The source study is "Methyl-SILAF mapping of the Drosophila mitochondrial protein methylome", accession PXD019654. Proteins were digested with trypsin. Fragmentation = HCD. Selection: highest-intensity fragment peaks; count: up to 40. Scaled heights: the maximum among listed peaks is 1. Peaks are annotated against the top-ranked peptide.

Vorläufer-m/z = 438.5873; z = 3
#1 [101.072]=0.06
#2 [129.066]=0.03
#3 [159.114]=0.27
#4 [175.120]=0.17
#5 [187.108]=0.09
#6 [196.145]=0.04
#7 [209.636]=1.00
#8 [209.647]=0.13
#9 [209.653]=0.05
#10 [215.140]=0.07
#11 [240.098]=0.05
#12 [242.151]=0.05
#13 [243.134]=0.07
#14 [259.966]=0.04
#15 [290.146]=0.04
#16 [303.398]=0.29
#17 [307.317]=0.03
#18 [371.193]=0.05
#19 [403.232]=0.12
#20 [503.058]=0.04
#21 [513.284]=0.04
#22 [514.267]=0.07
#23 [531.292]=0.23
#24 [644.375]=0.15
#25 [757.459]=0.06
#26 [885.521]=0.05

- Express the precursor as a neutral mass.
  First m/z − 1.00728, then × 3: 1312.740 Da.

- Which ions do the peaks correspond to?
  175.120 is y1, 290.146 is y2, 403.232 is y3, 531.292 is y4, 644.375 is y5, 757.459 is y6, 885.521 is y7, 187.108 is b2, 513.284 is y4-H2O, 514.267 is y4-NH3, 159.114 is a2, 371.193 is LEQ internal, 101.072 is imm Q

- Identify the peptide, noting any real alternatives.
    SVLEQLLQIDR	99%